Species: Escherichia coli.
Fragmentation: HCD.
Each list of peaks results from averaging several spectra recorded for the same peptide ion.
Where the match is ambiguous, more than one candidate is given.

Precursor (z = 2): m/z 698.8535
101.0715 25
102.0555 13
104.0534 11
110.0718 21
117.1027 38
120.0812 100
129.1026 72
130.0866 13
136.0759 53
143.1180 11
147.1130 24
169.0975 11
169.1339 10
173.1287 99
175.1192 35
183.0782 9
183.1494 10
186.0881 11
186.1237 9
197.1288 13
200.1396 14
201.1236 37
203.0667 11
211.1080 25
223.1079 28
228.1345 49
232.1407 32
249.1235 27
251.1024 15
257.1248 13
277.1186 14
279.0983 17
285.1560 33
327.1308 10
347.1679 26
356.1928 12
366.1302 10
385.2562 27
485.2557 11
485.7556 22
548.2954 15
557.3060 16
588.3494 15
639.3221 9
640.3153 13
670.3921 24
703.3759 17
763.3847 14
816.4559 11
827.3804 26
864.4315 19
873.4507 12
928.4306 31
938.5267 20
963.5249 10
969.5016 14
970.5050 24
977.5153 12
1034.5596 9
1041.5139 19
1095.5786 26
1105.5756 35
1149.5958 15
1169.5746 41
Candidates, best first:
  VQGALTGMMM[Oxidation]TLK 55%
  VQGALTGMM[Oxidation]MTLK 40%
These differ only in where the modification sits.
Organism: Escherichia coli
Peak annotations, assuming the first:
* 129.1026 = y1-H2O+
* 228.1345 = b2+
* 1169.5746 = y11+
* 1105.5756 = y11-CH4SO+
* 285.1560 = b3+
* 928.4306 = y8+
* 827.3804 = y7+
* 211.1080 = b2-NH3+
* 101.0715 = imm Q
* 147.1130 = y1+
* 1041.5139 = y9+
* 864.4315 = y8-CH4SO+
* 763.3847 = y7-CH4SO+
* 200.1396 = a2+
* 130.0866 = y1-NH3+
* 640.3153 = y12-H2O++
* 257.1248 = int QGA
* 356.1928 = b4+
* 977.5153 = y9-CH4SO+
* 104.0534 = imm M
* 639.3221 = y5+